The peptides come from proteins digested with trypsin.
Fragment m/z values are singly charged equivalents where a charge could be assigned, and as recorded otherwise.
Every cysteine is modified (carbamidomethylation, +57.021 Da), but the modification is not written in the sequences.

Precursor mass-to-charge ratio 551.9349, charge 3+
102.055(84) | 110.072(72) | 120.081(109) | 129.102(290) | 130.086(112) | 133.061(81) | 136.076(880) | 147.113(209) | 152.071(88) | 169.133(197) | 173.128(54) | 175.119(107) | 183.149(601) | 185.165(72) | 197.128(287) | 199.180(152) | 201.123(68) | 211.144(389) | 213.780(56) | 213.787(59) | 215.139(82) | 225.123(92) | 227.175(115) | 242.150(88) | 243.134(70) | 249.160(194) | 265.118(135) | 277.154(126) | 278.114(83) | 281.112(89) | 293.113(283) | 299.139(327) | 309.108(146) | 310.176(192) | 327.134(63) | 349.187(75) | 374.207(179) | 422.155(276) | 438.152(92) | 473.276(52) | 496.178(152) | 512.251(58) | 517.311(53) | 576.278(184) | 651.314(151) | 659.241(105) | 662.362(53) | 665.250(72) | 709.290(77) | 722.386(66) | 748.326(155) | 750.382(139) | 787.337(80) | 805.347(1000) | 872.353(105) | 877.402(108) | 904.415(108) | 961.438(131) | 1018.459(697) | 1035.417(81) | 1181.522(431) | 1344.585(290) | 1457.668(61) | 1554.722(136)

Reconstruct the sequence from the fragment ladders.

The precursor, m/z 551.9349 with charge state 3+, has neutral mass 1652.783 Da.

Reading the y ions from the C-terminus, with water plus a proton (19.018) as the start:
y1 147.113: +128.095 = K
y2 310.176: +163.063 = Y
y4 576.278: +266.102 = maybe E + H; order not shown
y6 748.326: +172.048 = maybe D + G; order not shown
y7 805.347: +57.021 = G
y8 904.415: +99.068 = V
y9 961.438: +57.023 = G
y10 1018.459: +57.021 = G
y11 1181.522: +163.063 = Y
y12 1344.585: +163.063 = Y
y13 1457.668: +113.083 = L/I
y14 1554.722: +97.054 = P
Going from the last y ion to the whole peptide (MH+): 99.07 = V

b ladder, read from the N-terminal end, beginning with a proton (1.007):
b2 197.128: +196.121 = maybe P + V; order not shown
b4 473.276: +276.148 = maybe L/I + Y; order not shown
b(n) 750.382: +277.106 = maybe N + Y; order not shown

Partial sequence: VPLYYGGVG<gap 172.048><gap 266.102>YK. L = Leu or Ile.

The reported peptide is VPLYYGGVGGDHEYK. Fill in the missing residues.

GD accounts for the 172.048 gap (calc. 172.048).
HE accounts for the 266.102 gap (calc. 266.102).
Whole peptide: calculated 1652.783 Da, measured 1652.783.

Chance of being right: 99%
Peak assignments: 147.11 (y1), 310.18 (y2), 576.28 (y4), 748.33 (y6), 805.35 (y7), 904.42 (y8), 961.44 (y9), 1018.46 (y10), 1181.52 (y11), 1344.59 (y12), 1457.67 (y13), 1554.72 (y14), 197.13 (b2), 473.28 (b4), 750.38 (b7), 129.10 (y1-H2O), 130.09 (y1-NH3), 787.34 (y7-H2O), 169.13 (a2), 722.39 (a7), 183.15 (PL-CO internal), 211.14 (PL internal), 249.16 (LY-CO internal), 265.12 (EY-CO internal), 277.15 (LY internal), 278.11 (YGG internal), 293.11 (EY internal), 299.14 (YY-CO internal), 327.13 (YY internal), 374.21 (PLY internal), 651.31 (PLYYGG internal), 102.06 (immonium E), 110.07 (immonium H), 136.08 (immonium Y)